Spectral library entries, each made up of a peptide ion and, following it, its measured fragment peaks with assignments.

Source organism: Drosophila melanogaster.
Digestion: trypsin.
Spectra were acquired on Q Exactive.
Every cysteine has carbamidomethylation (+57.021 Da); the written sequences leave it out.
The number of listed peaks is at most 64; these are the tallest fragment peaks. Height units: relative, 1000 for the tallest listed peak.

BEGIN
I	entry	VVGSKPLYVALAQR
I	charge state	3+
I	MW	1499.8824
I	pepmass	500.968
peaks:
pico 104.983 intens. 74
pico 110.071 intens. 63
pico 120.081 intens. 205
pico 129.102 intens. 1000
pico 130.087 intens. 76
pico 134.993 intens. 897
pico 136.076 intens. 159 imm Y
pico 136.989 intens. 402
pico 147.113 intens. 166
pico 157.133 intens. 78
pico 160.043 intens. 101
pico 165.004 intens. 80
pico 169.097 intens. 88
pico 171.112 intens. 54
pico 171.149 intens. 679 a_2
pico 175.119 intens. 163 y_1
pico 176.020 intens. 99
pico 178.053 intens. 423
pico 179.037 intens. 57
pico 183.149 intens. 45
pico 187.144 intens. 45
pico 194.030 intens. 111
pico 199.108 intens. 76
pico 199.144 intens. 217 b_2
pico 210.025 intens. 757
pico 211.144 intens. 97
pico 212.021 intens. 402
pico 212.041 intens. 95
pico 216.135 intens. 98
pico 242.186 intens. 55
pico 252.133 intens. 51
pico 254.009 intens. 56
pico 255.145 intens. 55
pico 260.196 intens. 64
pico 265.172 intens. 141
pico 270.145 intens. 162
pico 308.054 intens. 47
pico 318.963 intens. 74
pico 320.960 intens. 130
pico 369.213 intens. 76
pico 374.213 intens. 350 y_3
pico 380.981 intens. 47
pico 390.209 intens. 59
pico 432.281 intens. 50
pico 454.944 intens. 44
pico 483.063 intens. 109
pico 483.292 intens. 234
pico 487.298 intens. 252 y_4
pico 529.334 intens. 312
pico 558.337 intens. 431 y_5
pico 577.982 intens. 59
pico 579.977 intens. 104
pico 580.350 intens. 49
pico 597.983 intens. 64
pico 612.383 intens. 151
pico 651.874 intens. 76 y_12++
pico 657.405 intens. 207 y_6
pico 667.362 intens. 64
pico 745.424 intens. 79
pico 759.453 intens. 133
pico 820.473 intens. 141 y_7
pico 844.484 intens. 110 b_8
pico 933.543 intens. 64 y_8
pico 1030.603 intens. 604 y_9
END
Confidence: high, 99%

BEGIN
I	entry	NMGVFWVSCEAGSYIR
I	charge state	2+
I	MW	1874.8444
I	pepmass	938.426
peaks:
pico 129.102 intens. 96
pico 130.065 intens. 29
pico 134.993 intens. 80
pico 136.075 intens. 48 imm Y
pico 147.037 intens. 30
pico 147.112 intens. 34
pico 159.091 intens. 134 imm W
pico 159.112 intens. 182
pico 160.042 intens. 96
pico 170.093 intens. 46
pico 175.118 intens. 59 y_1
pico 176.019 intens. 104
pico 178.053 intens. 564
pico 179.037 intens. 34
pico 183.113 intens. 35
pico 183.148 intens. 44
pico 187.108 intens. 98
pico 192.998 intens. 34
pico 194.030 intens. 66
pico 202.081 intens. 48
pico 203.102 intens. 31
pico 210.025 intens. 1000
pico 211.008 intens. 81
pico 211.144 intens. 32
pico 212.021 intens. 70
pico 212.040 intens. 68
pico 212.105 intens. 31
pico 217.081 intens. 82
pico 222.095 intens. 31
pico 227.101 intens. 56
pico 246.090 intens. 249 b_2
pico 260.040 intens. 38
pico 262.057 intens. 40
pico 265.959 intens. 61
pico 267.114 intens. 37
pico 274.139 intens. 32
pico 303.111 intens. 216 b_3
pico 330.166 intens. 36
pico 334.156 intens. 32
pico 374.187 intens. 51 a_4
pico 385.171 intens. 78
pico 402.180 intens. 92 b_4
pico 496.192 intens. 36
pico 566.363 intens. 66
pico 595.318 intens. 44 y_5
pico 666.363 intens. 49 y_6
pico 690.352 intens. 42
pico 776.885 intens. 29
pico 777.383 intens. 49 y_7-H2O
pico 791.867 intens. 93
pico 955.434 intens. 60 y_8
pico 1042.463 intens. 311 y_9
pico 1141.531 intens. 230 y_10
pico 1142.551 intens. 59
pico 1155.526 intens. 49
pico 1198.539 intens. 35
pico 1327.604 intens. 197 y_11
pico 1359.644 intens. 102
pico 1474.661 intens. 216 y_12
pico 1475.685 intens. 155
pico 1582.735 intens. 43
pico 1583.760 intens. 39
pico 1630.799 intens. 44
pico 1631.766 intens. 45
END
Confidence: high, 99%